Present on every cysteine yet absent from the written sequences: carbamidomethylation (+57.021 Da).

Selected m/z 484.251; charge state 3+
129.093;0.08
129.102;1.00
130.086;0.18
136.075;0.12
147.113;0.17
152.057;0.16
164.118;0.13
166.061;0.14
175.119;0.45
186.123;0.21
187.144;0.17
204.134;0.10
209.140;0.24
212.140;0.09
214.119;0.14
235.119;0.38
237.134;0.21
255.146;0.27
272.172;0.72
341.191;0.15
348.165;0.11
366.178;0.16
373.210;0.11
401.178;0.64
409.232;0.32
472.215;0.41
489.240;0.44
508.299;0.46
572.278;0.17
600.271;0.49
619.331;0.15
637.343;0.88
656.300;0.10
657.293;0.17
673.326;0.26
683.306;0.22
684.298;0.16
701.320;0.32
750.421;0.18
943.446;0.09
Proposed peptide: REDAQTIEVHPR - 99%
Theoretical neutral mass: 1449.7324 Da | Share of listed intensity explained: 67% | Backbone bonds with an ion: 9 of 11 | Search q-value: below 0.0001 | Species: Proteus mirabilis | Precursor neutral mass: 1449.731 Da | Order taken from the database: R1-D3
Labelled peaks: 175.12 y_1; 272.17 y_2; 409.23 y_3; 508.30 y_4; 637.34 y_5; 750.42 y_6; 401.18 b_3; 472.22 b_4; 600.27 b_5; 701.32 b_6; 943.45 b_8; 255.15 y_2-NH3; 619.33 y_5-H2O; 683.31 b_6-H2O; 684.30 b_6-NH3; 572.28 a_5; 673.33 a_6; 209.14 internal-VH-CO; 235.12 internal-HP; 237.13 internal-VH; 348.17 internal-EVH-H2O; 366.18 internal-EVH

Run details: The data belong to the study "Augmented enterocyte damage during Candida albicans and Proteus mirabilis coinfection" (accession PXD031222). The study's record names Candida albicans and Proteus mirabilis HI4320. Pellets were bead-beaten in SDS lysis buffer; supernatants were concentrated on C4 SPE. Proteins were reduced, alkylated, acetone-precipitated and digested with trypsin/LysC. Nano-LC on a 50 cm C18 column, positive ESI, Q Exactive HF data-dependent Top15 HCD, label-free. Conditions of this sample: strain: HI4320; medium: KBM cell culture medium; treatment: none (unconditioned medium); time: 5 h. The proteins had been digested by trypsin. Spectra from Q Exactive HF.